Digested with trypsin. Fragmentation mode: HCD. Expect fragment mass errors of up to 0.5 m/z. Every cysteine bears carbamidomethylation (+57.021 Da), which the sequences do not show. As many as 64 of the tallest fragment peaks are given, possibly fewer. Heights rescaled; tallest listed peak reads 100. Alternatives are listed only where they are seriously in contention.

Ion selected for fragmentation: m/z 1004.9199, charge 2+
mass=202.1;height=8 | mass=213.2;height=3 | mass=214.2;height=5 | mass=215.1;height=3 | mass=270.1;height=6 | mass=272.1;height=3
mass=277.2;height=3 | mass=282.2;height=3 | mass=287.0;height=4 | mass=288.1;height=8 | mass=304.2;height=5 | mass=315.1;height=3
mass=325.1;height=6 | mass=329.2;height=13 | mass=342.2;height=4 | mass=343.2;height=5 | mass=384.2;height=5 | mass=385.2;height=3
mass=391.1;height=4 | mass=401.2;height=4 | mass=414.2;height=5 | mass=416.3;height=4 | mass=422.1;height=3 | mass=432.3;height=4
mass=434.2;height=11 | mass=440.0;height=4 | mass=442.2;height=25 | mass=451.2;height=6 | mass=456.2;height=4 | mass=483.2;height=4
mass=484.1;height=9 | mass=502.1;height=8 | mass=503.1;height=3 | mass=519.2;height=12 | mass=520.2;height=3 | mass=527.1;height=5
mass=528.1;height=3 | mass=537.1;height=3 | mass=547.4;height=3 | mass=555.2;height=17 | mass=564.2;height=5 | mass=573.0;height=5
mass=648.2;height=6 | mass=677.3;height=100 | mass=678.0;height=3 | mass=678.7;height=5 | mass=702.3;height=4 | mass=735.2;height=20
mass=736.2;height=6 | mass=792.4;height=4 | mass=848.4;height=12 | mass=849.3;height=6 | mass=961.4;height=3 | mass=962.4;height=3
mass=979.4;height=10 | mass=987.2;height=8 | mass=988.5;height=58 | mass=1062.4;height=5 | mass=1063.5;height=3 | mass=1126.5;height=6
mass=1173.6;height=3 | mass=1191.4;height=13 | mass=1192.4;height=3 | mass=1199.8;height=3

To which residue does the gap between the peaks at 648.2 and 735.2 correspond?
Measured gap 87.0 versus residue mass 87.0: a match to serine (S).

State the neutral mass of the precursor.
2007.825 Da, found by subtracting 1.00728 from the m/z and multiplying the difference by 2.

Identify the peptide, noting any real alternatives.
1) ETGMTAYEM(+15.99)MLSESQER (confidence 0.98)

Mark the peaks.
213.2 b2-18, 270.1 b3-18, 287.0 y2-17, 288.1 b3, 304.2 y2, 391.1 a4, 401.2 b4-18, 414.2 y3-18, 432.3 y3, 502.1 b5-18, 519.2 y4, 520.2 b5, 555.2 y9-18(2+) or y9-17(2+), 648.2 y5, 735.2 y6, 848.4 y7, 849.3 y7 isotope, 961.4 y8-18, 979.4 y8, 1126.5 y9